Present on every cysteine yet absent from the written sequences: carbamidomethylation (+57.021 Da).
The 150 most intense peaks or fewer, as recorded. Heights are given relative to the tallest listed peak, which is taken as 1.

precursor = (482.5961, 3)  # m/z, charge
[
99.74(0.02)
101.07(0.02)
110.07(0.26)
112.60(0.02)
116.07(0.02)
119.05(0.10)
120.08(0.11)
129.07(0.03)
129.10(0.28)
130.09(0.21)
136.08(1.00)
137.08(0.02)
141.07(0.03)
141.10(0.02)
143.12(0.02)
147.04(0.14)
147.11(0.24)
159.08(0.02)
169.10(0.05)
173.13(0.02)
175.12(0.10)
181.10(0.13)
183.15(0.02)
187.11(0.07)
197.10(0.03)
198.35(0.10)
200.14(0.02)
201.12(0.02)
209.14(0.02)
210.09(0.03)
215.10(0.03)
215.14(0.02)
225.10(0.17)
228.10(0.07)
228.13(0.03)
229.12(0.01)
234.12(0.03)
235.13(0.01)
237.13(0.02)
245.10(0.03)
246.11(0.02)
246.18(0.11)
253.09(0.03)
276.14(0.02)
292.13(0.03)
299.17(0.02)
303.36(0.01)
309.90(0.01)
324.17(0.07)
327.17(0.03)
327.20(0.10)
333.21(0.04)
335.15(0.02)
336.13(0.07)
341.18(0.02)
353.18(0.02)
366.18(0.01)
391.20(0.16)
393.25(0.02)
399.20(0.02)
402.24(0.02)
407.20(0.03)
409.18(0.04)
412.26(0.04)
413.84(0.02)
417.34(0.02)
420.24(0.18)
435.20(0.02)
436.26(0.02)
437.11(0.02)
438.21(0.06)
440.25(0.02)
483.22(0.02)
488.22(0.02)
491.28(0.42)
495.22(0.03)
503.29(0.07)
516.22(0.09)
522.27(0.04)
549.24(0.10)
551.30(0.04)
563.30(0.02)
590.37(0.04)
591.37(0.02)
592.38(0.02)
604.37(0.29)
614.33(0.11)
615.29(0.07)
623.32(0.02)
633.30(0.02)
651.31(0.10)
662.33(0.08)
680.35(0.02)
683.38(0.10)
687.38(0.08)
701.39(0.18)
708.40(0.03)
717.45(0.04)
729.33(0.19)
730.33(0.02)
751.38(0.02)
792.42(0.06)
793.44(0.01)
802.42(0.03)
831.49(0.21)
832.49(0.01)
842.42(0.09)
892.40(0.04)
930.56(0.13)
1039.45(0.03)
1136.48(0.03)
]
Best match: YQSHVNILASSVK - firm, 99%
Mods: none
Molecular formula: C64H104N18O20
Calculated monoisotopic mass: 1444.7674 Da
Matched intensity: 61%
Bond coverage: 10 of 12
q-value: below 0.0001
Identified fragments: 136.08: imm. Y; 491.28: y5; 604.37: y6; 129.10: y1-H2O; 110.07: imm. H; 147.11: y1; 130.09: y1-NH3; 831.49: y8; 729.33: b6; 420.24: y4; 225.10: internal-SH; 930.56: y9; 246.18: y2; 327.20: internal-VNI; 842.42: b7; 516.22: b4; 615.29: b5; 187.11: internal-SV; 324.17: internal-SHV; 228.10: internal-ASS-H2O; 438.21: internal-SHVN; 169.10: internal-SV-H2O; 717.45: y7; 333.21: y3; 412.26: internal-NILA; 197.10: internal-SH-CO; 228.13: internal-NI; 292.13: b2; 141.07: internal-AS-H2O; 101.07: imm. Q; 402.24: y4-H2O; 137.08: imm. Y 13C; 246.11: internal-ASS; 200.14: internal-NI-CO; 159.08: internal-AS; 209.14: internal-HV-CO; 488.22: a4; 730.33: b6 13C; 237.13: internal-HV; 832.49: y8 13C
Probable co-eluting peptide: GVHDLEPPTGSIAR (3+, m/z 483.59): 175.12: y1; 409.18: b4; 503.29: y5; 522.27: b5; 651.31: b6; 701.39: y7

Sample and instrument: The analysed material came from Schistosoma mansoni. Recorded for this sample: material: esophageal fragment of adult worm; time: adult, 45 days after mouse infection. The digest was prepared with trypsin. Data acquired on Q Exactive HF.